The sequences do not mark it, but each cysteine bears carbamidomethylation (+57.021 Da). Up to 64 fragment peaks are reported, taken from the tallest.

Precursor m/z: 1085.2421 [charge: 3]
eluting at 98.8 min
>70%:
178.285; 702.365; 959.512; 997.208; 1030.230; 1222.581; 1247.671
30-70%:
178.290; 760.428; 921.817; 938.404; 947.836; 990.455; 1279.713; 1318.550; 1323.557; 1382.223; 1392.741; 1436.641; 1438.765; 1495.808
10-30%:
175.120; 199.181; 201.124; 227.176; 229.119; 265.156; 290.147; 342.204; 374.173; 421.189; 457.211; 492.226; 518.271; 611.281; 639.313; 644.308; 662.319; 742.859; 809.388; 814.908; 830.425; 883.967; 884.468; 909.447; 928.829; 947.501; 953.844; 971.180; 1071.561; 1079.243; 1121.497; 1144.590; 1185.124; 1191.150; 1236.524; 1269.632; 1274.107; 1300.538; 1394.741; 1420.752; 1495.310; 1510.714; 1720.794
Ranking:
  LLSLDGPTGALTHGTFTDLLDKLNPGDLLVF (60%)
Measured neutral mass: 3252.704 Da
Labelled peaks: y_2 (265.156) | y_7 (760.428) | b_2 (227.176) | b_24++ (1247.671) | b_27++ (1382.223) | b_28++ (1438.765) | b_29++ (1495.310) | a_2 (199.181) | b_29++ isotope (1495.808)

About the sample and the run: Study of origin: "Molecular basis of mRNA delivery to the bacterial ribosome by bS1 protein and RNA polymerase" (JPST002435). The specimen is from Escherichia coli. The sample: fraction: peptide SEC fraction 5. Digestion: trypsin. MS2 spectra: HCD, acquired on Orbitrap Fusion Lumos.